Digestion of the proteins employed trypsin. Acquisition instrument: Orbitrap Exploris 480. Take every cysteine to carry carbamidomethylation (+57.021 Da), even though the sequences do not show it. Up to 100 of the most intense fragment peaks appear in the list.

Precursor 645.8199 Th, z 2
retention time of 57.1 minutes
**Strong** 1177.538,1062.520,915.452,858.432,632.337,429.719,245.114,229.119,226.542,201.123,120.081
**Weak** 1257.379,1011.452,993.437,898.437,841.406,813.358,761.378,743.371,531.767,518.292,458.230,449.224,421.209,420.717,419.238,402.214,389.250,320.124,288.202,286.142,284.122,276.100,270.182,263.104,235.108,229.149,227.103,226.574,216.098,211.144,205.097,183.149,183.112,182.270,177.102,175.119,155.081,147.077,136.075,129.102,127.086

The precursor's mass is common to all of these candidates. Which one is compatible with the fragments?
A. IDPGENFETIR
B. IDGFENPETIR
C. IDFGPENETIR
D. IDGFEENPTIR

IDFGPENETIR, choice C. Tally of matched b and y ions: 8 for A, 11 for B, 14 for C and 10 for D.

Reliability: confident, 99%
Explained peaks:
m/z 120.081: immonium F
m/z 127.086: int GP-28
m/z 155.081: int GP
m/z 175.119: y1
m/z 177.102: int FG-28
m/z 201.123: a2
m/z 205.097: int FG
m/z 227.103: int PE
m/z 229.119: b2
m/z 235.108: int DF-28
m/z 263.104: int DF
m/z 284.122: int GPE
m/z 288.202: y2
m/z 320.124: int DFG
m/z 389.250: y3
m/z 420.717: y7-18^2
m/z 421.209: y7-17^2
m/z 429.719: y7^2
m/z 449.224: y8-18^2
m/z 458.230: y8^2
m/z 518.292: y4
m/z 531.767: y9^2
m/z 632.337: y5
m/z 743.371: y6-18
m/z 761.378: y6
m/z 841.406: y7-17
m/z 858.432: y7
m/z 915.452: y8
m/z 1062.520: y9
m/z 1177.538: y10